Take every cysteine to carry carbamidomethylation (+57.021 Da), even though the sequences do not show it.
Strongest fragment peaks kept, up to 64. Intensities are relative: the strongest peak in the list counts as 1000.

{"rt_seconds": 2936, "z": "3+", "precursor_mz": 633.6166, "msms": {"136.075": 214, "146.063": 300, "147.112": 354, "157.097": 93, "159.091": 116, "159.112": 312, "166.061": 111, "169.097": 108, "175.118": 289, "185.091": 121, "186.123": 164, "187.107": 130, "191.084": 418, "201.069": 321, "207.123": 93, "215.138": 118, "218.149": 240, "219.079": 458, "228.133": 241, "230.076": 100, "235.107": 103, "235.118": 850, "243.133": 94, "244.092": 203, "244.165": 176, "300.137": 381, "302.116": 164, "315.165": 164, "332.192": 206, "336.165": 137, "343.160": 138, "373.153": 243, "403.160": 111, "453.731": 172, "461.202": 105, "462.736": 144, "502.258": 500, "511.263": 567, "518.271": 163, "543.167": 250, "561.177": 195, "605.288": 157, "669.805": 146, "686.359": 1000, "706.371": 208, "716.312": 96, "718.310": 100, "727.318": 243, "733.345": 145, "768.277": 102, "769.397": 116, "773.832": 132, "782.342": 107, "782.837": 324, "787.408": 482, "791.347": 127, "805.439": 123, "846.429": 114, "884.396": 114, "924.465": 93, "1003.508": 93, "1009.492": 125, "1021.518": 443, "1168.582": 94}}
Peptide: MSVQDSDDPHTPAWNAK [0.99]
Formula: C80H119N23O29S
Precursor error: +0.8 ppm
Intensity explained: 70%
Bond coverage: 13 of 16
Precursor neutral mass: 1897.828 Da
Peaks accounted for: {"686.359": "y6", "235.118": "int PH", "511.263": "y9^2", "502.258": "y9-H2O^2", "787.408": "y7", "219.079": "b2", "1021.518": "y9", "191.084": "a2", "300.137": "b3-H2O", "147.112": "y1", "782.837": "y14-NH3^2", "201.069": "b2-H2O", "159.112": "int SV-CO", "727.318": "y13^2", "228.133": "int VQ", "218.149": "y2", "332.192": "y3", "244.092": "int QD", "453.731": "y8-H2O^2", "315.165": "y3-NH3", "518.271": "y4", "669.805": "y12^2", "462.736": "y8^2", "343.160": "int VQD", "336.165": "int PHT", "187.107": "int SV", "791.347": "y14^2", "159.091": "W immonium", "769.397": "y7-H2O", "884.396": "y16^2", "169.097": "int PA", "782.342": "y14-H2O^2", "718.310": "y13-H2O^2", "207.123": "int PH-CO", "924.465": "y8", "1003.508": "y9-H2O"}

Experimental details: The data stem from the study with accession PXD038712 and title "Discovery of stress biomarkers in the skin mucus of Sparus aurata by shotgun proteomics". Sample source (organism): Sparus aurata. The sample: material: skin mucus; treatment: hypoxia. The proteins underwent trypsin digestion. Tandem mass spectra were obtained on Q Exactive.